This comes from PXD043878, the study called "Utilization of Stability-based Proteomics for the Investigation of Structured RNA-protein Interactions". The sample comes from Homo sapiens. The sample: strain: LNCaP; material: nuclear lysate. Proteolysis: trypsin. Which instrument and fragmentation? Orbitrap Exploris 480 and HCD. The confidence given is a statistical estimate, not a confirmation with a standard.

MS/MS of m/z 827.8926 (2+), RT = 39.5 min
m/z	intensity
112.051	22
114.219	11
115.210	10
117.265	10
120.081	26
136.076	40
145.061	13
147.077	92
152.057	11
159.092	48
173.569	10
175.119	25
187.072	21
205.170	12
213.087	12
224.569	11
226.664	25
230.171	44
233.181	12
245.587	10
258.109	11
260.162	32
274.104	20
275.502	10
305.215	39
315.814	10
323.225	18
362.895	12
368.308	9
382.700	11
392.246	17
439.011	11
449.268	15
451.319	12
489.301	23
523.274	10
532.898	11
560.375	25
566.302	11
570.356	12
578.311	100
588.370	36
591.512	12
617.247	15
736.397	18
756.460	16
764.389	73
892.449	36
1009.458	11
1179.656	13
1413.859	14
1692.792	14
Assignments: 147.077 y1 +Q; 260.162 y2 +I; 392.246 b1 +(tmtpro)-S; 449.268 b2 +G; 578.311 b3 +E; 764.389 b4 +W; 892.449 b5 +Q; 736.397 a4; 274.104 internal SGE; 159.092 Imm-W; 305.215 intact tag
Peptide call: (tmtpro)-SGEWQETSGEIQ (very strong)
Calculated monoisotopic mass: 1653.7807 Da
Share of listed intensity explained: 43%
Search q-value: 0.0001
Observed mass: 1653.771 Da
Peptide ends: one end was not made by the enzyme
Order not shown by the fragments: E6-E10